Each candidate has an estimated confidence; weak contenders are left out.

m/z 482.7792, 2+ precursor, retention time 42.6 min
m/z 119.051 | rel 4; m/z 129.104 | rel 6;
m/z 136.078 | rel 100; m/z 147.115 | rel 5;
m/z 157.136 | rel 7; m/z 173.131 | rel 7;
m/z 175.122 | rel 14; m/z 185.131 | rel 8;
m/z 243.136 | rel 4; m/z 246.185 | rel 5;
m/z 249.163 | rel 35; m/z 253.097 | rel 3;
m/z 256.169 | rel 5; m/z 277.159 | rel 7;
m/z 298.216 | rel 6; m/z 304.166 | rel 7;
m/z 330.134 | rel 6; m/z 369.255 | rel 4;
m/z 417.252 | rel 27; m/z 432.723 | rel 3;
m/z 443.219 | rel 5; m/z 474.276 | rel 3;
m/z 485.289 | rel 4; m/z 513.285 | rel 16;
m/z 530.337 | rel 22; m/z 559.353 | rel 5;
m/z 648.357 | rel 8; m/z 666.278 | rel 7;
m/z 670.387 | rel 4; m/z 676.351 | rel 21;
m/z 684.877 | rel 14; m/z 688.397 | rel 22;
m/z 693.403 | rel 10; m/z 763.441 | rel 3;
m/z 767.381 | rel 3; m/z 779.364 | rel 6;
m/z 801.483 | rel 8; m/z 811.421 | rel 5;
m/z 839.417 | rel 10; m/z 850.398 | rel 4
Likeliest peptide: YLEAELVK (99%)
Explained intensity: 48%
Cleavages seen: 5 of 7
Observed mass: 963.544 Da
Order not fixed by the main ion series: A4-L6
Interpreted peaks:
129.10,y1-H2O
136.08,Imm-Y
147.12,y1
243.14,LE internal
246.19,y2
249.16,a2
277.16,b2
330.13,EAE internal
443.22,LEAE internal
559.35,y5
670.39,y6-H2O
688.40,y6
801.48,y7

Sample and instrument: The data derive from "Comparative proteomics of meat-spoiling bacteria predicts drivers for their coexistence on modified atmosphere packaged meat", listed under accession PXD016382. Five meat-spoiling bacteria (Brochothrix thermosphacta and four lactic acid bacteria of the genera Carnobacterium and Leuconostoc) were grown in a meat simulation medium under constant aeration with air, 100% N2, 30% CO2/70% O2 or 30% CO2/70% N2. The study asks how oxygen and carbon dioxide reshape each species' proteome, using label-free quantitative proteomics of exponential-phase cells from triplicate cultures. Recorded for this sample: material: bacterial cells; medium: meat simulation medium; time: exponential growth phase. Digestion enzyme: trypsin. The spectra come from Q Exactive HF-X, and fragmentation was by HCD.